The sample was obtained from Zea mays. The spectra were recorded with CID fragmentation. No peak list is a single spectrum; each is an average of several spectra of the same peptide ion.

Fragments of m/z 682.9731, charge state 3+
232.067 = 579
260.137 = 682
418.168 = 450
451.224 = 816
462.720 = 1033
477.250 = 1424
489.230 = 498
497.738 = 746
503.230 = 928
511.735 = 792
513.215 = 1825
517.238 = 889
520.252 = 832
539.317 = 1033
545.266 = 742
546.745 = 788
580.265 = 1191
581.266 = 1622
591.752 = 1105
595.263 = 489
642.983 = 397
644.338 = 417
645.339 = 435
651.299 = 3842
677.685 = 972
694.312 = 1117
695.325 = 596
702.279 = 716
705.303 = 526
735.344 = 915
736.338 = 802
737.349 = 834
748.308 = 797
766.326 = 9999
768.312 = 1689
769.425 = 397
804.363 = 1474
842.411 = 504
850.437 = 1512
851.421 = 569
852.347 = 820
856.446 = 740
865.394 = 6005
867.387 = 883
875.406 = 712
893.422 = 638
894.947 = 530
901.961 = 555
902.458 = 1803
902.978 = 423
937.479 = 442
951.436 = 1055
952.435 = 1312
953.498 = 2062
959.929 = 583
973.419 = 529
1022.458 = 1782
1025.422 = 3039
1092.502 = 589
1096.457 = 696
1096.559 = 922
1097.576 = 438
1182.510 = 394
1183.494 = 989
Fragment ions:
y3	451.224
y4	580.265
y5	651.299
y6	766.326
y7	865.394
y8	1025.422
y8++	513.215
y9	1096.457
y11++	702.279
y15++	973.419
b4	545.266
b5	644.338
b6	804.363
b7	951.436
b8	1022.458
b8++	511.735
b9++	591.752
y6-H2O	748.308
a2	260.137
int AC(+57.02)	232.067
int KEVC(+57.02)	517.238
Plausible peptides:
#1 TWKEVC(+57.02)FAC(+57.02)VDAEEFR (confidence 0.99)
Chemical formula: C90H131N23O28S2
Theoretical neutral mass: 2045.8975 Da
Intensity explained: 52%
Backbone bonds with an ion: 11 of 15
Order not shown by the fragments: W2-E4, E14-R16